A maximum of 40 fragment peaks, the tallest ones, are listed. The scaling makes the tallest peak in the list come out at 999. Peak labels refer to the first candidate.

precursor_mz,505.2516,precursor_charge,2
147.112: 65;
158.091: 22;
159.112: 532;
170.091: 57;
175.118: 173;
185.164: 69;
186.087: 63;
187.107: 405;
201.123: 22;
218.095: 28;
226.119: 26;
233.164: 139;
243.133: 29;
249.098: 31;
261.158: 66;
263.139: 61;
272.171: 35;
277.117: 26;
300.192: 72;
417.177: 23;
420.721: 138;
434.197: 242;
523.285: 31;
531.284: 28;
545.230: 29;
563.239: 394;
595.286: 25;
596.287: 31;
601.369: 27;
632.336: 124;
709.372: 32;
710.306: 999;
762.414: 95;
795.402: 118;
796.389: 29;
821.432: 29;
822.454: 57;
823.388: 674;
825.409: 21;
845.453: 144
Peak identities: 175.118 y1, 434.197 y4, 563.239 y5, 710.306 y6, 823.388 y7, 187.107 b2, 300.192 b3, 158.091 y1-NH3, 545.230 y5-H2O, 159.112 a2, 233.164 int IF-CO, 261.158 int IF, 277.117 int FE
Best hit: SVIFESGDR 0.99
PTMs: none
Formula: C43H68N12O16
Calculated mass: 1008.4876 Da
Error: +1.0 ppm
Explained intensity: 72%
Cleavages seen: 5 of 8
Species: Homo sapiens
Cleavage: one end was not made by the enzyme

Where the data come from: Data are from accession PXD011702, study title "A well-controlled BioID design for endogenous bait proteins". organism=Homo sapiens. Experimental condition: strain: HCT116; material: cells; treatment: doxorubicin and biotin; dose: doxorubicin 1 µM; biotin 50 µM; time: 24 h; medium: McCoy's 5A with dialyzed FBS; extract: streptavidin enrichment of biotinylated proteins. Digestion enzyme: trypsin. Which instrument? Q Exactive. Note that fragments of known charge are reported as if singly charged.